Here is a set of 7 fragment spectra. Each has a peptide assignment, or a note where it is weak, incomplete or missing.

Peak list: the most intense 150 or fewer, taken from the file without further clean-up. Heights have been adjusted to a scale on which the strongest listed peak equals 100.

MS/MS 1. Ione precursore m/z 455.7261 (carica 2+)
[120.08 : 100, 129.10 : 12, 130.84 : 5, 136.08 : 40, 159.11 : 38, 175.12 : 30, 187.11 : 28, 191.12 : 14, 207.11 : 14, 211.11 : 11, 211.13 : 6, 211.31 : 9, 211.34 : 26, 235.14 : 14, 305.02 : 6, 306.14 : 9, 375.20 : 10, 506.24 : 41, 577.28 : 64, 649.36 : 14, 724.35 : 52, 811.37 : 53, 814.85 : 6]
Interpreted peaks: y1 +R at 175.12 | y3 +AE at 375.20 | y4 +M at 506.24 | y5 +A at 577.28 | y6 +F at 724.35 | y7 +S at 811.37 | b2 +VS at 187.11 | a2 at 159.11 | internal SFA at 306.14 | Imm-F at 120.08
Candidate: VSFAMAER
Assignment confidence: 0.99
Calculated mass: 909.4378 Da | Mass error: -0.2 ppm | Explained intensity: 70% | Protein match: Serine/threonine exchanger SteT (steT, O34739)

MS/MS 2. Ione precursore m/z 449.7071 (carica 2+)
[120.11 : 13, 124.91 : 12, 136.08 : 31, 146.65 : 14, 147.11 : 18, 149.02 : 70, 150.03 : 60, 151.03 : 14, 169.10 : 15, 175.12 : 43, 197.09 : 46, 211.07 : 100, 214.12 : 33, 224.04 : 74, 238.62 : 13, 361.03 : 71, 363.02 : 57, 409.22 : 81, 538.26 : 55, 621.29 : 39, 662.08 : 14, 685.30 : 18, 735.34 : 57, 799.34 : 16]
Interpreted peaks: y1 +R at 175.12 | y3 +SF at 409.22 | y4 +E at 538.26 | y5 +M[Oxidation] at 685.30 | y6 +N at 799.34 | b2 +VN at 214.12 | y5-CH4SO at 621.29 | y6-CH4SO at 735.34 | b2-NH3 at 197.09
Candidate: VNM[Oxidation]ESFR
Assignment confidence: 0.99
Calculated mass: 897.4015 Da | Mass error: -2.0 ppm | Explained intensity: 40%

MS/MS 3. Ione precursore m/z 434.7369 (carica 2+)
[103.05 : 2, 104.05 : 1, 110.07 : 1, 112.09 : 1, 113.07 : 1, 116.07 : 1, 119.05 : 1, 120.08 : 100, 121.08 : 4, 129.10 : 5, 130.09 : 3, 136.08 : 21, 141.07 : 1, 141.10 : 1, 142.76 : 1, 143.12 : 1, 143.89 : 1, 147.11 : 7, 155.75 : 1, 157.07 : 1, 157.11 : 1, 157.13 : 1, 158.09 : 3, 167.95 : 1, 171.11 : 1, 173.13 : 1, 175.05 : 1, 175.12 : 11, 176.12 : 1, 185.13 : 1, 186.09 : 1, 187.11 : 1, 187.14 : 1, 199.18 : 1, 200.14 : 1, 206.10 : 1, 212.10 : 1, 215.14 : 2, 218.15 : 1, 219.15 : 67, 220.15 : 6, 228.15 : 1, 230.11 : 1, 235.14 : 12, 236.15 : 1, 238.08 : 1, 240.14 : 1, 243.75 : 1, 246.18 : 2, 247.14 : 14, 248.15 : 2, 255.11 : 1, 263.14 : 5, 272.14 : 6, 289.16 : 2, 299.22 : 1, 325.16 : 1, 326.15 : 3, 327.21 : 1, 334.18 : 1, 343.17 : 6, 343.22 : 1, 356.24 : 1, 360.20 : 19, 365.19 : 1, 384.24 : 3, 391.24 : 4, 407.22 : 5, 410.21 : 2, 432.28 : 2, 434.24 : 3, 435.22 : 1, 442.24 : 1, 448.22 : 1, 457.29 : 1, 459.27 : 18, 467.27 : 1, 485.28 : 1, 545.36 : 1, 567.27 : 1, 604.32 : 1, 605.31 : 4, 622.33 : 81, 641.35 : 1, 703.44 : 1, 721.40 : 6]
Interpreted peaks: y1 +R at 175.12 | y2 +N at 289.16 | y3 +A at 360.20 | y4 +V at 459.27 | y5 +Y at 622.33 | y6 +V at 721.40 | b2 +FV at 247.14 | b3 +Y at 410.21 | y1-H2O at 157.11 | y1-NH3 at 158.09 | y2-NH3 at 272.14 | y3-NH3 at 343.17 | y4-NH3 at 442.24 | y5-NH3 at 605.31 | a2 at 219.15 | internal VA-CO at 143.12 | internal VA at 171.11 | internal AN at 186.09 | internal VY-CO at 235.14 | internal VY at 263.14 | internal YVA at 334.18 | internal YVAN at 448.22 | Imm-R-NH3 at 112.09 | Imm-F at 120.08 | Imm-Y at 136.08 | Imm-F isotope at 121.08 | y1 isotope at 176.12 | a2 isotope at 220.15 | internal VY-CO isotope at 236.15 | b2 isotope at 248.15
Candidate: FVYVANR
Assignment confidence: 0.99
Calculated mass: 867.4603 Da | Mass error: -1.2 ppm | Explained intensity: 85% | Protein match: 6-phosphogluconolactonase (pgl, O34499)

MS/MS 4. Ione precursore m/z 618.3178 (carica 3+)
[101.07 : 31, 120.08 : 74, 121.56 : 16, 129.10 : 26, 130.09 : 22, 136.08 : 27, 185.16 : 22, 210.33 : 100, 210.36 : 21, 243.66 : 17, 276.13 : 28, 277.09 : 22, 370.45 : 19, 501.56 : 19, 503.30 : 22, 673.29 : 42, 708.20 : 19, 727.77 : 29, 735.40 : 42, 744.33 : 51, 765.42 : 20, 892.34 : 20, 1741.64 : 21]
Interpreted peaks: y4 at 503.30 | y6 +YV at 765.42 | b2 +FQ at 276.13 | Imm-Q at 101.07 | Imm-F at 120.08 | Imm-Y at 136.08
Candidate: FQC[+71.0371]VPSQINYVINTR
Assignment confidence: 0.60

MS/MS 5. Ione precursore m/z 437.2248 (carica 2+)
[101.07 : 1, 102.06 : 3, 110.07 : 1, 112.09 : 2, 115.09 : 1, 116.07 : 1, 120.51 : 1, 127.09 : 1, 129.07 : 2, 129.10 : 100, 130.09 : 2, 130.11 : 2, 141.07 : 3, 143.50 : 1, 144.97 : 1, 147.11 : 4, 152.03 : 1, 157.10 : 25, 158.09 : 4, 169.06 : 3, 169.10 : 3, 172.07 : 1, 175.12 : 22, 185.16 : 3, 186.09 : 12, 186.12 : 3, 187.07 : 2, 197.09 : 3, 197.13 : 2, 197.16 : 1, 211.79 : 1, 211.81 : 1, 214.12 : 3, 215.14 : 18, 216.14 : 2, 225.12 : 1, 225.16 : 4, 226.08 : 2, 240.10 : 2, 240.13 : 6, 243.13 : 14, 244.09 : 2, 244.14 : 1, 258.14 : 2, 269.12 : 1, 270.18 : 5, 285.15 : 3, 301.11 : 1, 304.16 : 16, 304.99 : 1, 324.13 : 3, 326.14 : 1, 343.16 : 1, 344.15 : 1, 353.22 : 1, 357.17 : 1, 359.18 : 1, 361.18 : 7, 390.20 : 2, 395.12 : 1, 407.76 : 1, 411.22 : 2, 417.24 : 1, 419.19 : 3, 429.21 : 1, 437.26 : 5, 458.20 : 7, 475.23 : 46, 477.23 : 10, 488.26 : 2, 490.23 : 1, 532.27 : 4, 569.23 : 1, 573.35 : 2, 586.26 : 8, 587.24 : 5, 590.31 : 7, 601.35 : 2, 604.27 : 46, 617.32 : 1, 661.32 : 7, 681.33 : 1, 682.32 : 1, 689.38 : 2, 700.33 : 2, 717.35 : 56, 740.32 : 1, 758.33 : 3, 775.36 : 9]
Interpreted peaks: y1 +R at 175.12 | y2 +E at 304.16 | y3 +G at 361.18 | y4 +N at 475.23 | y5 +E at 604.27 | y6 +L at 717.35 | y6++ at 359.18 | b2 +GV at 157.10 | b3 +L at 270.18 | y1-NH3 at 158.09 | y3-NH3 at 344.15 | y4-NH3 at 458.20 | y5-H2O at 586.26 | y5-NH3 at 587.24 | y6-NH3 at 700.33 | a2 at 129.10 | internal GE-H2O at 169.06 | internal NG at 172.07 | internal GE at 187.07 | internal LE-CO at 215.14 | internal LE-H2O at 225.12 | internal EN-H2O at 226.08 | internal LE at 243.13 | internal EN at 244.09 | internal ENG at 301.11 | internal LEN at 357.17 | Imm-E at 102.06 | Imm-R-NH3 at 112.09 | a2 isotope at 130.11 | internal LE-CO isotope at 216.14 | internal LE isotope at 244.14
Candidate: GVLENGER
Assignment confidence: 0.99
Calculated mass: 872.4352 Da | Mass error: -0.2 ppm | Explained intensity: 74% | Protein match: Isoleucine--tRNA ligase (ileS, Q45477)

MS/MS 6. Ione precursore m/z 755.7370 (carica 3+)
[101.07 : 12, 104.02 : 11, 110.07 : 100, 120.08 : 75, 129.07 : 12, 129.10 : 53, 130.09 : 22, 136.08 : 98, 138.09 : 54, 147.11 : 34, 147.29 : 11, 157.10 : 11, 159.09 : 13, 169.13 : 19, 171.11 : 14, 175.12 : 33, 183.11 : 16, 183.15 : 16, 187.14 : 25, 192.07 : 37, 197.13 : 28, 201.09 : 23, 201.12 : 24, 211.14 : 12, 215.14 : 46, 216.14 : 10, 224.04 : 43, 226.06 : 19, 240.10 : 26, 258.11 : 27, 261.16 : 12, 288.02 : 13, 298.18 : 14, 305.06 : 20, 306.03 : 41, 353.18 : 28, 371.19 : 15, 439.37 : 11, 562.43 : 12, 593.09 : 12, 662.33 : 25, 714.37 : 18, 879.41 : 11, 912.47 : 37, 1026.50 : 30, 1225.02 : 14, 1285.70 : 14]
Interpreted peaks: y1 +R at 175.12 | y5 at 662.33 | y7 +HL at 912.47 | y10 +FLL at 1285.70 | b2 +LT at 215.14 | b2-H2O at 197.13 | b3-H2O at 298.18 | a2 at 187.14 | Imm-Q at 101.07 | Imm-H at 110.07 | Imm-F at 120.08 | Imm-Y at 136.08 | b2 isotope at 216.14
Candidate: LTTYHNLHFLLHLMEQVR
Assignment confidence: 0.90
Calculated mass: 2264.1888 Da | Mass error: +0.2 ppm | Explained intensity: 41% | Protein match: Queuine tRNA-ribosyltransferase (tgt, O32053)

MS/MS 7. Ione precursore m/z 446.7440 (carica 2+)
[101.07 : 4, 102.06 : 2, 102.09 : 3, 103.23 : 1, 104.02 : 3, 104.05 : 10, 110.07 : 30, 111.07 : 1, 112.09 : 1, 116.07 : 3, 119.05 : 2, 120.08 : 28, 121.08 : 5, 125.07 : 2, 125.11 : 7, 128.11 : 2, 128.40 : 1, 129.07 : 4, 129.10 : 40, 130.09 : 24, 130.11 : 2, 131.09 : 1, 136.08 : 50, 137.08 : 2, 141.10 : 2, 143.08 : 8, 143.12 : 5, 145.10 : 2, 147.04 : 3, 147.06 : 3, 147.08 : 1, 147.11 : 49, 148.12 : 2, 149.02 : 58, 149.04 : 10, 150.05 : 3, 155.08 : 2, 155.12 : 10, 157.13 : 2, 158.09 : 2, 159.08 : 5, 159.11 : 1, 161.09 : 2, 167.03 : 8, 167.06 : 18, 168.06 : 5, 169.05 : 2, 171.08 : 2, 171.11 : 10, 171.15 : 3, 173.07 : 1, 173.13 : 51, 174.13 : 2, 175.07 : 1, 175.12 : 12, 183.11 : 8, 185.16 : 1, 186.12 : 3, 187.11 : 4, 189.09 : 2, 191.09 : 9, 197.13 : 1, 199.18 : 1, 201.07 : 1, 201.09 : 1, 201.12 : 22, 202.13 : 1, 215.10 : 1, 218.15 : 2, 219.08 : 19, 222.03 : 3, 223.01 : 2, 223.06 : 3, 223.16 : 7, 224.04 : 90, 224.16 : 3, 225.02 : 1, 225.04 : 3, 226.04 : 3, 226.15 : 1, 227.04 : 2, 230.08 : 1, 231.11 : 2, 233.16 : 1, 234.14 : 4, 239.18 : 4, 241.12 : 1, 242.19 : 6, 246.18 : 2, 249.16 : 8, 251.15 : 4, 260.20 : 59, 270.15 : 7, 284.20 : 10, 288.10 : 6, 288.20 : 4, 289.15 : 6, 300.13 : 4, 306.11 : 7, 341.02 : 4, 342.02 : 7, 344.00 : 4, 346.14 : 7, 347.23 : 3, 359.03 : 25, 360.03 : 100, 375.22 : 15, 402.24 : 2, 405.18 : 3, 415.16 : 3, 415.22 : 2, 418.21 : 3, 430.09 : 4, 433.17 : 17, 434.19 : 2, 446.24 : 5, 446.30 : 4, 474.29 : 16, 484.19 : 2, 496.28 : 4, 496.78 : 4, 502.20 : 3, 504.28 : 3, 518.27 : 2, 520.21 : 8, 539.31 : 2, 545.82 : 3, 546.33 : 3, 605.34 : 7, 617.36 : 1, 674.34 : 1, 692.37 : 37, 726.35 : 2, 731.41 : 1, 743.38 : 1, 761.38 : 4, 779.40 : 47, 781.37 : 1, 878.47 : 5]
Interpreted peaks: y1 +K at 147.11 | y2 +I at 260.20 | y3 +D at 375.22 | y4 +V at 474.29 | y5 +M at 605.34 | y6 +S at 692.37 | y7 +S at 779.40 | b2 +LS at 201.12 | b5 +SMV at 518.27 | y1-H2O at 129.10 | y1-NH3 at 130.09 | y2-H2O at 242.19 | y7-H2O at 761.38 | b2-H2O at 183.11 | b3-H2O at 270.15 | a2 at 173.13 | internal SSM-H2O at 288.10 | internal SSM at 306.11 | internal MVD at 346.14 | internal SSMV at 405.18 | internal SMVD at 433.17 | Imm-M at 104.05 | y1-H2O isotope at 130.11 | y1-NH3 isotope at 131.09 | y1 isotope at 148.12 | a2 isotope at 174.13 | b2 isotope at 202.13
Candidate: LSSMVDIK
Assignment confidence: 0.99
Calculated mass: 891.4736 Da | Mass error: -0.1 ppm | Explained intensity: 37% | Protein match: Flagellar hook-associated protein 1 (flgK, P39810)

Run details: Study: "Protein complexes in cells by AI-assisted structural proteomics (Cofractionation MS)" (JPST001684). Organism of origin: Bacillus subtilis subsp. subtilis str. 168. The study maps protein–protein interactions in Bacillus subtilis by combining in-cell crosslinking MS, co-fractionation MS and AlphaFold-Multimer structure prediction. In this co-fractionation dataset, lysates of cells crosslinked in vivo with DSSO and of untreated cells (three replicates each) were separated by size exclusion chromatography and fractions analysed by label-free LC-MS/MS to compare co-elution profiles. Protease for the digest: trypsin. MS used: Q Exactive.